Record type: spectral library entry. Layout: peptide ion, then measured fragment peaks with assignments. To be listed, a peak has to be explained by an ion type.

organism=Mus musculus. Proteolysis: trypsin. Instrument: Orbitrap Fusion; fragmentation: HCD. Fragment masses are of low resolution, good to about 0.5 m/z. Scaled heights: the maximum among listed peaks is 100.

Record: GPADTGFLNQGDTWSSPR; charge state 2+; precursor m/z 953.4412
(127.12 21) a2
(155.02 25) b2
(226.06 30) b3
(272.25 39) y2
(341.10 55) b4
(359.12 39) y3
(414.14 15) a5
(442.23 29) b5
(446.23 31) y4
(499.15 20) b6
(628.30 18) b7-H2O
(632.35 26) y5
(646.31 16) b7
(731.45 13) a8
(733.36 35) y6
(734.48 14) y6+i
(741.29 13) b8-H2O
(759.42 19) b8
(848.46 23) y7
(905.40 76) y8
(906.44 22) y8+i
(944.64 48) precursor-H2O^2
(1016.53 14) y9-NH3
(1033.43 56) y9
(1034.47 25) y9+i
(1147.52 100) y10
(1148.53 53) y10+i
(1260.55 84) y11
(1261.63 58) y11+i
(1407.71 26) y12
(1408.59 23) y12+i
(1464.69 53) y13
(1465.67 40) y13+i
(1565.77 17) y14
(1566.65 15) y14+i
Conf.: 99%

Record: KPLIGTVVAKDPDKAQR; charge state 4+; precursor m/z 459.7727
(175.10 12) y1
(226.24 4) b2
(251.57 5) y4^2
(357.71 38) y6^2
(374.24 9) y3
(376.65 9) y10^3
(443.37 100) y12^3
(502.26 16) y4
(515.14 16) y9^2
(564.38 20) y10^2
(610.33 12) b6 or b12^2
(614.02 10) y11^2
(617.29 6) y5
(692.65 8) y13^2
(709.37 4) b7
(714.34 33) y6
(715.32 7) y6+i
(829.32 9) y7
(1028.54 7) y9
Conf.: 99%